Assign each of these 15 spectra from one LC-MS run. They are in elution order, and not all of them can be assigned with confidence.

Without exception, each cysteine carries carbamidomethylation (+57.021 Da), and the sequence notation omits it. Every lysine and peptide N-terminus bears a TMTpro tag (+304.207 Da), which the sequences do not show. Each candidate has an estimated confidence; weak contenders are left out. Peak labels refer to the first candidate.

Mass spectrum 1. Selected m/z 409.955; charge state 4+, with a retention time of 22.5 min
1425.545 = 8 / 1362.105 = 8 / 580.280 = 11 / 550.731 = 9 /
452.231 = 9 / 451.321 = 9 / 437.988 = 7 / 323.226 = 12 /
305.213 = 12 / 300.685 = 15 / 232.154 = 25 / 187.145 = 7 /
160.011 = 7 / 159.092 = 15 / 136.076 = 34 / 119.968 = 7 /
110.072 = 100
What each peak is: none
Candidates, best first: none found
Measured neutral mass: 1635.791 Da

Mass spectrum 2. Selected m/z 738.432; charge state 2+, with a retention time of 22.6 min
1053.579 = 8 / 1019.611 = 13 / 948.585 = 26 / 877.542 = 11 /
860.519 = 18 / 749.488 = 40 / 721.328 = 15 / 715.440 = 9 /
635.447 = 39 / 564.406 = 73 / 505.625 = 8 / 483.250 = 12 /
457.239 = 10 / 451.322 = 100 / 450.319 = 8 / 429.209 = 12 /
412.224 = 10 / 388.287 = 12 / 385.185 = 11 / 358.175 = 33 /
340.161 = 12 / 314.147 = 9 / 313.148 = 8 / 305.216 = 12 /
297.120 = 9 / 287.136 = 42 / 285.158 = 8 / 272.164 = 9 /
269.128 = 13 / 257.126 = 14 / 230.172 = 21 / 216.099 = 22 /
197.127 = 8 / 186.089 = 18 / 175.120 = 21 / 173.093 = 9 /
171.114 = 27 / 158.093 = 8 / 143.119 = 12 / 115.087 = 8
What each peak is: none
Candidates, best first: no reliable match
Measured neutral mass: 1474.849 Da

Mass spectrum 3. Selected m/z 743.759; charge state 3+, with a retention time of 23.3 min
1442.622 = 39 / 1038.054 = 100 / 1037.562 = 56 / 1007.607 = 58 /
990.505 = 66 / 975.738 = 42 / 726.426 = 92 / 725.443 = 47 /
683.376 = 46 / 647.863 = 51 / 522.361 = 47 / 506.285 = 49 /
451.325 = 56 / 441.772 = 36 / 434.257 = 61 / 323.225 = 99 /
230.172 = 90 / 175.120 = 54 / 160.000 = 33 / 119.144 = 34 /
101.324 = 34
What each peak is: none
Candidates, best first: unassigned
Measured neutral mass: 2228.255 Da

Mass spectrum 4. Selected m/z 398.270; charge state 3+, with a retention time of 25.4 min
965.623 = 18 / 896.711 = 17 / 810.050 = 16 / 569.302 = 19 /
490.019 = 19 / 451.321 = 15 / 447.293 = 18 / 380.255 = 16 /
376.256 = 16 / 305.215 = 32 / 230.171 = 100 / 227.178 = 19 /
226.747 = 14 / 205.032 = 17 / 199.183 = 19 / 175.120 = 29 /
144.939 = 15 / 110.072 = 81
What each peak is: none
Candidates, best first: not identified
Measured neutral mass: 1191.788 Da

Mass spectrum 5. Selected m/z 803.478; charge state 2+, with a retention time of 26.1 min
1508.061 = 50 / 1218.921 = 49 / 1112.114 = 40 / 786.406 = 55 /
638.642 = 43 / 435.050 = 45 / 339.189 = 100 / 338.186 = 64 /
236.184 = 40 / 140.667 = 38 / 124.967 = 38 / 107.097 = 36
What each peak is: none
Candidates, best first: unknown
Measured neutral mass: 1604.941 Da

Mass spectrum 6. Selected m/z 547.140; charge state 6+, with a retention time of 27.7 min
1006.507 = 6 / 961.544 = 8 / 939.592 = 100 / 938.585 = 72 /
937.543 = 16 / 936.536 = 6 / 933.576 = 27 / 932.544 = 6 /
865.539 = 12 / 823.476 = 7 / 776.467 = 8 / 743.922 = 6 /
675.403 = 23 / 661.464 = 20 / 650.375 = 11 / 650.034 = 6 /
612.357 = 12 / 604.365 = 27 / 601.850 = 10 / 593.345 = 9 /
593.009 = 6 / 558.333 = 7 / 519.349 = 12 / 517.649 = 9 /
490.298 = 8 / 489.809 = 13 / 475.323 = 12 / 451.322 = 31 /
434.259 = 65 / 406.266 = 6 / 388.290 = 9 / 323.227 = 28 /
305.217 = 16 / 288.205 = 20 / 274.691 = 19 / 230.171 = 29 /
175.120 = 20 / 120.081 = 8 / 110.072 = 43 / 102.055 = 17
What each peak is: none
Candidates, best first: no reliable match
Measured neutral mass: 3276.796 Da

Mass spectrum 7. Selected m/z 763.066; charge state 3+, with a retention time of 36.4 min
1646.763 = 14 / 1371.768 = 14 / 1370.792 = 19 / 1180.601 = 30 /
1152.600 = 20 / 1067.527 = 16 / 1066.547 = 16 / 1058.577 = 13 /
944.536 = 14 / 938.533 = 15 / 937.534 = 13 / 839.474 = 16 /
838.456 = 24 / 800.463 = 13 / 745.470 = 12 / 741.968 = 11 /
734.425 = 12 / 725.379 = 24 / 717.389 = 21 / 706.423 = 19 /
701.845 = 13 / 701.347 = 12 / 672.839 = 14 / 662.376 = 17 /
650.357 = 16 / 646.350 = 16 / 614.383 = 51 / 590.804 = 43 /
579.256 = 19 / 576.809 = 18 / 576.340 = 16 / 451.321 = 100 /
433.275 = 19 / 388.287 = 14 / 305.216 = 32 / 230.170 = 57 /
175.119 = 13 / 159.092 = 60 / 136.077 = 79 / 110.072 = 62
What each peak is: y1 +K (451.321) | y2 +Y (614.383) | y3 +W (800.463) | b2 +RD (576.340) | b4 +SA (734.425) | b8 (1180.601) | b8^2+ (590.804) | b3-NH3 (646.350) | b4-NH3 (717.389) | a4 (706.423) | a8 (1152.600) | imm Y (136.077) | imm W (159.092) | intact tag (305.216)
Candidates, best first:
1. RDSAPYGEYGSWYK	85%
Measured neutral mass: 2286.176 Da

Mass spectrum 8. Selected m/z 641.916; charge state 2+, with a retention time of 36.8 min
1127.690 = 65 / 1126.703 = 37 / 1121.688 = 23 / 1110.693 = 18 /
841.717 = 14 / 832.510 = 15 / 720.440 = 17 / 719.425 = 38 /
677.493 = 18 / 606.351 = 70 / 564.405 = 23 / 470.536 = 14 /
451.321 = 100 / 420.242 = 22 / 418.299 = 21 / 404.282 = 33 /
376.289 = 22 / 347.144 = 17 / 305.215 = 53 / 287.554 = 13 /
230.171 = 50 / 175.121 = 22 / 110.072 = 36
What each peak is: none
Candidates, best first: no reliable match
Measured neutral mass: 1281.817 Da

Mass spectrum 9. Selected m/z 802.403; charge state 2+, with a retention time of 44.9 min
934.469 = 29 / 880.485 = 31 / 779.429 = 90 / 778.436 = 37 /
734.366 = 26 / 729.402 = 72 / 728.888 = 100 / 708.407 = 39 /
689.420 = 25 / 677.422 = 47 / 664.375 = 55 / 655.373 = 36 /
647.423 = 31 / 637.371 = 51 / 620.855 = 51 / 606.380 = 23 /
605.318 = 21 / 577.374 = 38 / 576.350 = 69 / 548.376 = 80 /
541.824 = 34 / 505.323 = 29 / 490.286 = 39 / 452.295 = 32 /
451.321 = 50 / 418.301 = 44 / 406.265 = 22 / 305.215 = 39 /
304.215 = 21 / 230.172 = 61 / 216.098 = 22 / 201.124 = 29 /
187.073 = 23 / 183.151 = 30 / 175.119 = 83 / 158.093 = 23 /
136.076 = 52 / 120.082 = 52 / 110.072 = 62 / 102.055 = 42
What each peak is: none
Candidates, best first: unidentified
Measured neutral mass: 1602.791 Da

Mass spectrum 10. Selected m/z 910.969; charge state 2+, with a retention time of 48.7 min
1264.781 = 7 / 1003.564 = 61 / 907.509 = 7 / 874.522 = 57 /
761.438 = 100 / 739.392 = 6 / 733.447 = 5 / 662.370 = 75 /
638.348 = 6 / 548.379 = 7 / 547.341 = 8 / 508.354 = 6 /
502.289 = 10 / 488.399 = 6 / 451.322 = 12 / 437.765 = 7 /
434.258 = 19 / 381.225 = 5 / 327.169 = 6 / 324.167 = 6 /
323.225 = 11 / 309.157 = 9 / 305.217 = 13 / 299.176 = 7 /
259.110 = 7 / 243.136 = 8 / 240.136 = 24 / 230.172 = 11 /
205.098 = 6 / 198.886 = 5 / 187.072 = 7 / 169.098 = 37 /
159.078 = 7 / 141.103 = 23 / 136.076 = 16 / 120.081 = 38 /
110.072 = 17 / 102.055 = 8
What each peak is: none
Candidates, best first: unidentified
Measured neutral mass: 1819.923 Da

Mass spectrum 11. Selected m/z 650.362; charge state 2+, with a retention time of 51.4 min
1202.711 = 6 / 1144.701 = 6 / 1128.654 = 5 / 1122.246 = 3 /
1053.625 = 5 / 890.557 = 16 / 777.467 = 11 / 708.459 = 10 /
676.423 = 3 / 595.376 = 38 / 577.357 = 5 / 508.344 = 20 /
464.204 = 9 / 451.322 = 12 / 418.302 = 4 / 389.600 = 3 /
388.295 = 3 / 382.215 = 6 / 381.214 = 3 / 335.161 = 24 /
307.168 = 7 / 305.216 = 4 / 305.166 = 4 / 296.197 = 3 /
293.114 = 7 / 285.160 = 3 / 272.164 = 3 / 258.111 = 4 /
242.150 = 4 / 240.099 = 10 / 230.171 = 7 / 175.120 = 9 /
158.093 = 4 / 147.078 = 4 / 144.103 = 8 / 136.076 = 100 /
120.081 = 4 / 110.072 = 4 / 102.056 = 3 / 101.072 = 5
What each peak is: none
Candidates, best first: no reliable match
Measured neutral mass: 1298.709 Da

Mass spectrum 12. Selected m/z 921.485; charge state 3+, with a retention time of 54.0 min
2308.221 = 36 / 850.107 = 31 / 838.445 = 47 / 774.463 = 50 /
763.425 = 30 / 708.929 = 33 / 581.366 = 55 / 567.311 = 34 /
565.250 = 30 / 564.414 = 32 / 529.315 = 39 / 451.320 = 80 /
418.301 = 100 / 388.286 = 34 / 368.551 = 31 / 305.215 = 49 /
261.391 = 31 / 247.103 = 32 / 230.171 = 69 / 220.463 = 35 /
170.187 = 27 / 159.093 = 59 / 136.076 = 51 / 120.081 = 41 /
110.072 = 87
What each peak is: none
Candidates, best first: no confident match
Measured neutral mass: 2761.433 Da

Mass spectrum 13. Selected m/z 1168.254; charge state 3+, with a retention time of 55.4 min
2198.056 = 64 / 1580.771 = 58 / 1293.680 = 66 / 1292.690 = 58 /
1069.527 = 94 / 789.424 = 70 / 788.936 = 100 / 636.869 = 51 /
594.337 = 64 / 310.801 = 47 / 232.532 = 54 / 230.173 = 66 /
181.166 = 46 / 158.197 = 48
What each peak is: none
Candidates, best first: no reliable match
Measured neutral mass: 3501.740 Da

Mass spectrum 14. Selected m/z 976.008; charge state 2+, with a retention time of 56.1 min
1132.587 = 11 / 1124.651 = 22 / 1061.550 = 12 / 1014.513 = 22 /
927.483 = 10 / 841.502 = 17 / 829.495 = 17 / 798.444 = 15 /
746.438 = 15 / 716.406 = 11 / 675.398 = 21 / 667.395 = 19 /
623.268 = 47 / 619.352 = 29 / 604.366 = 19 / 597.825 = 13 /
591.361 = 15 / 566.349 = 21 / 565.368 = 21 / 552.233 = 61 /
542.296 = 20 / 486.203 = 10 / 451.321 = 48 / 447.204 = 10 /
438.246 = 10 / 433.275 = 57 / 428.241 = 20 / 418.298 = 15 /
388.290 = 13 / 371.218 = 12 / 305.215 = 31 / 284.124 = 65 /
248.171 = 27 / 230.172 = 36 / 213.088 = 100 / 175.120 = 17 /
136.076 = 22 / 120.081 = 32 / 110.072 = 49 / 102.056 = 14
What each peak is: none
Candidates, best first: unassigned
Measured neutral mass: 1950.001 Da

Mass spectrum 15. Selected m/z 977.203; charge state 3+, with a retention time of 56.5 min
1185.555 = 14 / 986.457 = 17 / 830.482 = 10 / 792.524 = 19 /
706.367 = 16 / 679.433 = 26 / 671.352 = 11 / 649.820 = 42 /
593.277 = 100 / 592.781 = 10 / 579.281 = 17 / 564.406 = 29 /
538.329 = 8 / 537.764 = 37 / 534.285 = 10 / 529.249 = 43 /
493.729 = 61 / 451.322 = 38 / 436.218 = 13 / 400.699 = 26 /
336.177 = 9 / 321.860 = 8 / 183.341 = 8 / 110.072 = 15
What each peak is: none
Candidates, best first: no peptide assigned
Measured neutral mass: 2928.587 Da

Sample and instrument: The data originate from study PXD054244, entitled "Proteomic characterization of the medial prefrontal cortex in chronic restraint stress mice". Species sampled: Mus musculus. Recorded for this sample: material: medial prefrontal cortex. Digest: trypsin. Run on Orbitrap Fusion Lumos.